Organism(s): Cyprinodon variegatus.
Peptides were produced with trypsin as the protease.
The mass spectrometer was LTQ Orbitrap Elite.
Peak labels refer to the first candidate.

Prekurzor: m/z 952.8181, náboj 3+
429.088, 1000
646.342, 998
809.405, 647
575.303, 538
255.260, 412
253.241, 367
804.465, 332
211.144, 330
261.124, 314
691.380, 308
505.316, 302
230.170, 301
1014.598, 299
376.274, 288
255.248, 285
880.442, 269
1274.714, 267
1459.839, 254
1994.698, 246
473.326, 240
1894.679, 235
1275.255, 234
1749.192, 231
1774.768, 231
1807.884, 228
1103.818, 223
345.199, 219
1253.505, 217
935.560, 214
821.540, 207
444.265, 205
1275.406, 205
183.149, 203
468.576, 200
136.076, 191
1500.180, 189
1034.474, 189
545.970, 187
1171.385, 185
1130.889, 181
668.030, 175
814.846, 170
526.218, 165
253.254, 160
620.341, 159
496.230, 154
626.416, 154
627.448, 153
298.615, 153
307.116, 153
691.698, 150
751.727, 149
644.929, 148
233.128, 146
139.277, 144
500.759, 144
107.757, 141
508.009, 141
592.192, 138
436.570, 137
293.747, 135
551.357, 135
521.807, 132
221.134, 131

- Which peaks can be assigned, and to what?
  [(376.274, "y1+ +K[TMT6plex]"), (505.316, "y2+ +E"), (620.341, "y3+ +D"), (691.380, "y4+ +A"), (804.465, "y5+ +I"), (1014.598, "y7+ +PI"), (1274.714, "y9+ +PY"), (345.199, "b1+ +[TMT6plex]-D"), (444.265, "b2+ +V"), (575.303, "b3+ +M"), (646.342, "b4+ +A"), (809.405, "b5+ +Y"), (880.442, "b6+ +A"), (136.076, "imm Y"), (230.170, "whole tag")]

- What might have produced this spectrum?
  [TMT6plex]-DVMAYANEGDSSLPYPIIADEK[TMT6plex] (99%)

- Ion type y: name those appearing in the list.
  y1, y2, y3, y4, y5, y7 and y9.

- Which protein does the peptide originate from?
  Peroxiredoxin-6 (A0A3Q2E494), residues 84 to 105.